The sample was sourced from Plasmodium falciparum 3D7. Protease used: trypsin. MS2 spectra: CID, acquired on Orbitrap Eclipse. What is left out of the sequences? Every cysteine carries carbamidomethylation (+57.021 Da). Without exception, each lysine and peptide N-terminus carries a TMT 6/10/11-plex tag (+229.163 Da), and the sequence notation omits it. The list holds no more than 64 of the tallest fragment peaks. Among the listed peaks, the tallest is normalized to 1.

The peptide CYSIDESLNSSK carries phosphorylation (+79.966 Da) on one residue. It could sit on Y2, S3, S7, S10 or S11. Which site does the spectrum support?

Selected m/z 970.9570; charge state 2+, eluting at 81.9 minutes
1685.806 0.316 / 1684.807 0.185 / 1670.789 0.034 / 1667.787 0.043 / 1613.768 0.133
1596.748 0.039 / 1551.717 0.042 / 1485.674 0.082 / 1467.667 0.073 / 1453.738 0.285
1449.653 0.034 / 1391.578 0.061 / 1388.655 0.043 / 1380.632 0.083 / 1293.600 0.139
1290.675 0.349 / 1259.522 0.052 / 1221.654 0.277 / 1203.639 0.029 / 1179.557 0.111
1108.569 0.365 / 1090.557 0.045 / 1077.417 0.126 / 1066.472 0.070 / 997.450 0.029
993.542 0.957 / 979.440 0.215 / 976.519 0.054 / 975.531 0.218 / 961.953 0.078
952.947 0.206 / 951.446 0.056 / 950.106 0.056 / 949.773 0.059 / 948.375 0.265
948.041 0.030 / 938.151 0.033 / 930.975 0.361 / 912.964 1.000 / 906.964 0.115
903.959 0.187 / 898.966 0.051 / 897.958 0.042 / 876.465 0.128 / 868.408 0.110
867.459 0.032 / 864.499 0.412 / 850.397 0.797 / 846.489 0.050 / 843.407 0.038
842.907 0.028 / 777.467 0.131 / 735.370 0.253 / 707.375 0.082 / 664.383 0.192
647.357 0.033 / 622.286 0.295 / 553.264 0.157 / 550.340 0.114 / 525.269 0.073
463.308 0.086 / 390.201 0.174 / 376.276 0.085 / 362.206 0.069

The site of modification is S3; the peptide is CYS(+79.97)IDESLNSSK. A modification at S3 accounts for b2 at 553.264 and y10 at 1388.655, whereas one at Y2 does not. Modification at S3 explains y6 at 864.499, y7 at 993.542 and y8 at 1108.569; modification at S7 does not. On the basis of y6 at 864.499, y7 at 993.542 and y8 at 1108.569, the site that fits is S3, not S10.

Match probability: 0.99
Fragment ions: 362.206: a1, 376.276: y1, 390.201: b1, 463.308: y2, 525.269: a2, 550.340: y3, 553.264: b2, 622.286: b3-H3PO4, 647.357: y4-NH3, 664.383: y4, 735.370: b4-H3PO4, 777.467: y5, 846.489: y6-H2O, 850.397: b5-H3PO4, 864.499: y6, 948.375: b5, 961.953: prec-H2O++, 975.531: y7-H2O, 976.519: y7-NH3, 979.440: b6-H3PO4, 993.542: y7, 1066.472: b7-H3PO4, 1077.417: b6, 1090.557: y8-H2O, 1108.569: y8, 1179.557: b8-H3PO4, 1203.639: y9-H2O, 1221.654: y9, 1259.522: b8-H2O, 1290.675: y10-H3PO4, 1293.600: b9-H3PO4, 1380.632: b10-H3PO4, 1388.655: y10, 1391.578: b9, 1453.738: y11-H3PO4, 1467.667: b11-H3PO4, 1551.717: y11